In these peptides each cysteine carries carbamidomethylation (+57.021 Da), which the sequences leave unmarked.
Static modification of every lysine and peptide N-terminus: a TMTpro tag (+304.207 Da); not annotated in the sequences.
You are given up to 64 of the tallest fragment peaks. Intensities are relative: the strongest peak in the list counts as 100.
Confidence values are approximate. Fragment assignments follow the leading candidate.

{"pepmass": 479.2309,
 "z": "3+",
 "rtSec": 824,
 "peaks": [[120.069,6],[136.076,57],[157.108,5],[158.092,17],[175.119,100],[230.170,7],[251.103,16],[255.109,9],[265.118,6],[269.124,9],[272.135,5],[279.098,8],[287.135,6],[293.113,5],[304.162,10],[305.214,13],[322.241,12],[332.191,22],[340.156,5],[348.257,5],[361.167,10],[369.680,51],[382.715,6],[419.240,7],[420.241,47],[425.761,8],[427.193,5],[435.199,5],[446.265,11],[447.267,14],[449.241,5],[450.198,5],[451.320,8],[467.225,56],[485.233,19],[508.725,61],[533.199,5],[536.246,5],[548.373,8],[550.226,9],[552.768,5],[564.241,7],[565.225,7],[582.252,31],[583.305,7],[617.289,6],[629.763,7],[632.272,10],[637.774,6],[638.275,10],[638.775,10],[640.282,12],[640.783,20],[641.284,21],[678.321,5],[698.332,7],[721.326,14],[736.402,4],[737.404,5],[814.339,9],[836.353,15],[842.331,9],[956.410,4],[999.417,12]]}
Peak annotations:
136.076 imm Y
157.108 y1-H2O
158.092 y1-NH3
175.119 y1
251.103 int YD-CO
265.118 int YE-CO
272.135 int DR
279.098 int YD
287.135 y2-NH3
293.113 int YE
304.162 y2
305.214 whole tag
361.167 y5-NH3²⁺
369.680 y5²⁺
420.241 b1
427.193 y6²⁺
435.199 int YDR
450.198 y3-NH3
467.225 y3
485.233 b5²⁺
508.725 y7²⁺
550.226 int YDRD
564.241 y4-H2O
565.225 y4-NH3
582.252 y4
583.305 b2
698.332 b3
721.326 y5-NH3
836.353 y6-NH3
999.417 y7-NH3
Matches:
1) DYDRDYER (confidence 0.99)
Precursor mass error: +0.6 ppm
Matched intensity: 68%
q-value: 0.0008
Measured neutral mass: 1434.671 Da
Residues the ladder does not order: none

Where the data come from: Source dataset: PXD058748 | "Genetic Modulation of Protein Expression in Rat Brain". The material is from Rattus norvegicus. Sample details: material: whole brain. enzyme=trypsin. Spectra were acquired by HCD fragmentation; the instrument was Orbitrap Fusion.